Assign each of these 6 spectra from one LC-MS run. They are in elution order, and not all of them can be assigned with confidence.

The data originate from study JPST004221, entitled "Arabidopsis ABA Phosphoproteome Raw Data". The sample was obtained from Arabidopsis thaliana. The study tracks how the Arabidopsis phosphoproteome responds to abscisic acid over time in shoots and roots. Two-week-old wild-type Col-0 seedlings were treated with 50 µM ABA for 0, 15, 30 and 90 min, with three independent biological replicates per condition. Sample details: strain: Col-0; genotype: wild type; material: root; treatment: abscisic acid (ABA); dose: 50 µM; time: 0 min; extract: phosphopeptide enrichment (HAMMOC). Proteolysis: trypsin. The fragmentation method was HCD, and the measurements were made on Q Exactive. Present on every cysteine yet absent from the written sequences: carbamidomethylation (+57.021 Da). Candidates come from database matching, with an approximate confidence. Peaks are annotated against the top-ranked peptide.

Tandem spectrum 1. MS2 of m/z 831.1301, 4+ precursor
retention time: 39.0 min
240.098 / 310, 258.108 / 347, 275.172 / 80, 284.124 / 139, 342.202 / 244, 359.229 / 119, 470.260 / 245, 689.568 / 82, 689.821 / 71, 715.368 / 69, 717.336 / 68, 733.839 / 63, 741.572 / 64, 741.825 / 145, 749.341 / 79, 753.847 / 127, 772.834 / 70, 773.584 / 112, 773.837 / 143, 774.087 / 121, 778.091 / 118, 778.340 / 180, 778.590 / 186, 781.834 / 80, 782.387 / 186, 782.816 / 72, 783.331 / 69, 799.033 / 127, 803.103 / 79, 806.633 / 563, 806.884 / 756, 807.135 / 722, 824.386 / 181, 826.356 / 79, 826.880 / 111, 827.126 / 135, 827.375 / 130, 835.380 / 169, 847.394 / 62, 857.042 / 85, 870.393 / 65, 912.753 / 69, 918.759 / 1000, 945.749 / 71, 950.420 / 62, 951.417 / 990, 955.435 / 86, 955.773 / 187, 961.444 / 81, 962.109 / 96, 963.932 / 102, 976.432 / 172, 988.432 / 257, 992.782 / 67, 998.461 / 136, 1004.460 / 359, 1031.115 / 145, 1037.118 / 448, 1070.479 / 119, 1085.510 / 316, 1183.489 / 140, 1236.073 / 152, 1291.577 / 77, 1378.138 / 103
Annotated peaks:
275.172	y2
284.124	internal PGE
342.202	b3
470.260	b4
715.368	y6-H3PO4
778.091	y27++++
778.340	y27++++ 13C
778.590	y27++++ 13C2
806.633	parent-H3PO4++++
806.884	parent-H3PO4++++ 13C
807.135	parent-H3PO4++++ 13C2
857.042	y22+++
950.420	y16++
951.417	y25+++
1037.118	y27+++
1085.510	y10-H3PO4
1183.489	y10
1236.073	y22-H3PO4++
Peptide matches:
1. LVEQPGEPAKEDEDEESKKPASDEIS(+79.97)EQK (70%)
2. LVEQPGEPAKEDEDEESKKPAS(+79.97)DEISEQK (20%)
Positional isomers that this scan does not fully resolve.
Neutral mass: 3320.491 Da

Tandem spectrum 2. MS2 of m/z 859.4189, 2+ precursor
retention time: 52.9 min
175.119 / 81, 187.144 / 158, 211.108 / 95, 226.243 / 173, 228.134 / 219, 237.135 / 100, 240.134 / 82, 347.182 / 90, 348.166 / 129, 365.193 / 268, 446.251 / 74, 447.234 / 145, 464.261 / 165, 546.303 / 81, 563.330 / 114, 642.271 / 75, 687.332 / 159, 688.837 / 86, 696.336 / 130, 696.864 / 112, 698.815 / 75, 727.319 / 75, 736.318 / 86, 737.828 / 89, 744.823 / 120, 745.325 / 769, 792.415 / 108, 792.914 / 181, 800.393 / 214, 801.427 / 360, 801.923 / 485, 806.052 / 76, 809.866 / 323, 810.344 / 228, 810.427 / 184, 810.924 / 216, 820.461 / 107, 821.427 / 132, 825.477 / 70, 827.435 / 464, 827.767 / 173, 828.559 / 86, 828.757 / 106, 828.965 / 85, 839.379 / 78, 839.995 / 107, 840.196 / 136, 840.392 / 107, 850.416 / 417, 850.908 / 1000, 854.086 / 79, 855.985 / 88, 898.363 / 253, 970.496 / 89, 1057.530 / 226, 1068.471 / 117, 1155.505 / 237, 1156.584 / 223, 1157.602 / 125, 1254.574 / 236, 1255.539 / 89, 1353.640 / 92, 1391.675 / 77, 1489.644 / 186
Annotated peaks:
175.119	y1
211.108	b2-NH3
228.134	b2
237.135	internal VH
240.134	internal PAA
347.182	b3-H2O
348.166	b3-NH3
365.193	b3
446.251	b4-H2O
447.234	b4-NH3
464.261	b4
546.303	b5-NH3
563.330	b5
696.864	y14-H3PO4++
800.393	y8-H3PO4
810.427	parent-H3PO4++
810.924	parent-H3PO4++ 13C
820.461	b8
850.416	parent-H2O++
850.908	parent-NH3++
898.363	y8
970.496	y10-H3PO4
1057.530	y11-H3PO4
1068.471	y10
1155.505	y11
1254.574	y12
1353.640	y13
Peptide matches:
1. QVHVVSGLPAASS(+79.97)TER (40%)
2. QVHVVSGLPAAS(+79.97)STER (30%)
3. QVHVVSGLPAASST(+79.97)ER (20%)
Positional isomers that this scan does not fully resolve.
Neutral mass: 1716.823 Da

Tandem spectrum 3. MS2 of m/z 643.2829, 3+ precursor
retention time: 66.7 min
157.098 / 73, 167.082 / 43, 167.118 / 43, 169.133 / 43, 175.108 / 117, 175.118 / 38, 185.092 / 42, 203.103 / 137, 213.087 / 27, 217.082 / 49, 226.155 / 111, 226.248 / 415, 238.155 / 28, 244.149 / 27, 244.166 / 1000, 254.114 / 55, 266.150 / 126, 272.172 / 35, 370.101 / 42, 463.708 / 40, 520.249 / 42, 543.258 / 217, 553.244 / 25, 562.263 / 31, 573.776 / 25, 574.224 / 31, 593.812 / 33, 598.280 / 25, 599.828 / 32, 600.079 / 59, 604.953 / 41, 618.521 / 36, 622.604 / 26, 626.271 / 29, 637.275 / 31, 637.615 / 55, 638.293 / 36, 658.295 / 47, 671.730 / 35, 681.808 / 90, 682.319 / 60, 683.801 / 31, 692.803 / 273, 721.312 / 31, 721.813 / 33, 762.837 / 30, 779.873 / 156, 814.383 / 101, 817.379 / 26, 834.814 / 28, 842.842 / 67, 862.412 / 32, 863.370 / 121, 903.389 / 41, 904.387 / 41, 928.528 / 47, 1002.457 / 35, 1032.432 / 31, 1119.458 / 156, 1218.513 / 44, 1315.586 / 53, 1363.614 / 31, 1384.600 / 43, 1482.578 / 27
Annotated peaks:
175.108	a2
185.092	b2-H2O
203.103	b2
213.087	internal DP
217.082	internal SE
226.155	y2-H2O
244.166	y2
370.101	b3
520.249	y14+++
573.776	y10++
637.275	parent-H2O+++
637.615	parent-H2O+++ 13C
638.293	y11++
681.808	y12++
779.873	y14++
814.383	y15-H3PO4++
817.379	y7
842.842	b15++
863.370	y15++
Peptide matches:
1. TTS(+79.97)PVSESLEHSSFDPK (90%)
Theoretical neutral mass: 1926.8248 Da
Error: +1.1 ppm
Neutral mass: 1926.827 Da
Order taken from the database: P4-V5, S8-E10, H11-D15, P16-K17

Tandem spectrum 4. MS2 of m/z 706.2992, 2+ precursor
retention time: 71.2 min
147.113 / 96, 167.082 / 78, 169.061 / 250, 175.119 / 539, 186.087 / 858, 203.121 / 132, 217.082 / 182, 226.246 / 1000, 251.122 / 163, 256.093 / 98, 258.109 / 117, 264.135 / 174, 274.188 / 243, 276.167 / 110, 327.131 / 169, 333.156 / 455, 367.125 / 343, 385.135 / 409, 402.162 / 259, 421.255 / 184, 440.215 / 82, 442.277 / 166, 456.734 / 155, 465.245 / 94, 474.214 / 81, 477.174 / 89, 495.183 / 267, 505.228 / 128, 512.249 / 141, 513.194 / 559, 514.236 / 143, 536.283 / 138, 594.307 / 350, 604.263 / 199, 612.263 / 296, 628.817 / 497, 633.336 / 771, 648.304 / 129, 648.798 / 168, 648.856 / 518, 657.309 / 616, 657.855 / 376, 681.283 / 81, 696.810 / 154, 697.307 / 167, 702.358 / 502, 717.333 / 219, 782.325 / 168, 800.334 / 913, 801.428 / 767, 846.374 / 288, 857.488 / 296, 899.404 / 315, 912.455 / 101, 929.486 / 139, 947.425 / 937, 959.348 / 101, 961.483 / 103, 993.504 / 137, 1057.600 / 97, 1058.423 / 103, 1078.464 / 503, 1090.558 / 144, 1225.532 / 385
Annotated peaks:
169.061	b2
175.119	y1
217.082	internal SE
256.093	b3
258.109	internal EQ
274.188	y2
367.125	b4-H2O
385.135	b4
402.162	internal GSEQ
421.255	y3
465.245	y8-H3PO4++
495.183	b5-H2O
505.228	y8-H2O++
513.194	b5
514.236	y8++
536.283	y4
612.263	b6
633.336	y5
657.309	parent-H3PO4++
681.283	b7-H3PO4
702.358	y6-H3PO4
782.325	y6-H2O
800.334	y6
801.428	y7-H3PO4
899.404	y7
929.486	y8-H3PO4
1225.532	y10-H2O
Peptide matches:
1. (-17.03)-QGSEQVS(+79.97)PDFVR (99%)
Theoretical neutral mass: 1410.5817 Da
Error: +1.5 ppm
Neutral mass: 1410.584 Da
Order taken from the database: Q1-G2

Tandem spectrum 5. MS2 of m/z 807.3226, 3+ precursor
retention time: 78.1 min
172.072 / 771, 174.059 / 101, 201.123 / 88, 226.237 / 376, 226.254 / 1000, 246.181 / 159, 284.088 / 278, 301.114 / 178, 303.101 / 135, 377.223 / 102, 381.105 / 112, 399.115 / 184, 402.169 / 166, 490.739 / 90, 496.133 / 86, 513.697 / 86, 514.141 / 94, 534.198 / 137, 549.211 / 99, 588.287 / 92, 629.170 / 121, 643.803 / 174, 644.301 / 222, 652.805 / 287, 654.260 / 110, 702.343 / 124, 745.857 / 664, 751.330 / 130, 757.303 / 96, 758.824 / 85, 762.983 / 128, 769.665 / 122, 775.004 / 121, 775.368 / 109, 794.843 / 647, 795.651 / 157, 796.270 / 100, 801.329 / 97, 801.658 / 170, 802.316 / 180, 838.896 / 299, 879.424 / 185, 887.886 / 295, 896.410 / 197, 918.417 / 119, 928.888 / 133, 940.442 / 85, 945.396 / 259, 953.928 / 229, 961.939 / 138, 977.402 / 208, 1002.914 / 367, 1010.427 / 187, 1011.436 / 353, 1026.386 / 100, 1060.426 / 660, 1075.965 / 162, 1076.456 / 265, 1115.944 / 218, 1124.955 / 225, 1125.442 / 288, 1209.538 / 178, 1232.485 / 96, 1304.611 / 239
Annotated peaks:
172.072	b2
246.181	y2
284.088	b3-NH3
301.114	b3
377.223	y3
399.115	b4-NH3
514.141	b5-NH3
588.287	y10-H3PO4++
629.170	b6-NH3
652.805	y11-H3PO4++
702.343	y12-H3PO4++
745.857	y13-H3PO4++
751.330	y12++
794.843	y13++
838.896	y14-H3PO4++
887.886	y14++
896.410	y15-H3PO4++
945.396	y15++
953.928	y16-H3PO4++
1002.914	y16++
1011.436	y17-H3PO4++
1060.426	y17++
1075.965	y18-H3PO4++
1115.944	y18-H2O++
1124.955	y18++
1304.611	y11-H3PO4
Peptide matches:
1. GNEDDDWSVES(+79.97)DEDKELMVK (99%)
Theoretical neutral mass: 2418.9410 Da
Error: +2.0 ppm
Neutral mass: 2418.946 Da
Order taken from the database: G1-N2, V9-L17, V19-K20

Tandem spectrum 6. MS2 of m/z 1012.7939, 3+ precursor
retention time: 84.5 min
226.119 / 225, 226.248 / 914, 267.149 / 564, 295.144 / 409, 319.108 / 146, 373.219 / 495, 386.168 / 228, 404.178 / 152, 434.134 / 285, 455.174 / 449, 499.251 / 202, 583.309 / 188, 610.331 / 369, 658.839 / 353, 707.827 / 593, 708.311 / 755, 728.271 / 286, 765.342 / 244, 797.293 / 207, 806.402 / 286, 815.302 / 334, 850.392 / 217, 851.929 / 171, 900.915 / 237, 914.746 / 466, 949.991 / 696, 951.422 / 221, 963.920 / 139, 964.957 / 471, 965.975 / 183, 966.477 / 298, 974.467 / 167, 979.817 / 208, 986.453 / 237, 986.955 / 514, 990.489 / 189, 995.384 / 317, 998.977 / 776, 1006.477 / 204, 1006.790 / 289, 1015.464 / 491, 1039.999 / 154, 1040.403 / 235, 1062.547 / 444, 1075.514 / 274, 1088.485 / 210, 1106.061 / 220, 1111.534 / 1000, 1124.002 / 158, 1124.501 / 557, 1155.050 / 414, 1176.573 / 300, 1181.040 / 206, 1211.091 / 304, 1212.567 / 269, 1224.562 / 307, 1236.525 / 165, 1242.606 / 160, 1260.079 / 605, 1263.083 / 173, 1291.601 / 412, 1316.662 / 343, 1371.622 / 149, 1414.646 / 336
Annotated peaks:
226.119	internal PQ
267.149	a2
295.144	b2
319.108	internal CGT
373.219	y3
434.134	internal CGTD
455.174	b3
583.309	internal PVTGID
610.331	y6-H3PO4
658.839	y13-H3PO4++
707.827	y13++
708.311	y6
728.271	b6
765.342	y14++
797.293	b7-H2O
815.302	b7
850.392	y16++
851.929	y17-H3PO4++
900.915	y17++
914.746	y26+++
949.991	y19-H3PO4++
951.422	y9
998.977	y19++
1006.790	parent-H2O+++
1040.403	b9
1062.547	y21-H3PO4++
1088.485	y10
1106.061	y22-H3PO4++
1111.534	y21++
1155.050	y22++
1212.567	y23++
1236.525	b11
1242.606	y25-H3PO4++
1263.083	y24++
1291.601	y25++
1316.662	y13-H3PO4
1371.622	y26++
1414.646	y13
Peptide matches:
1. FFCGTDSPQPVTGIDPTQHGSVPAS(+79.97)PTR (99%)
Theoretical neutral mass: 3035.3485 Da
Error: +3.8 ppm
Neutral mass: 3035.360 Da
Order taken from the database: P8-Q9, P10-V11, G13-I14, P16-Q18, G20-V22, P23-S25, P26-R28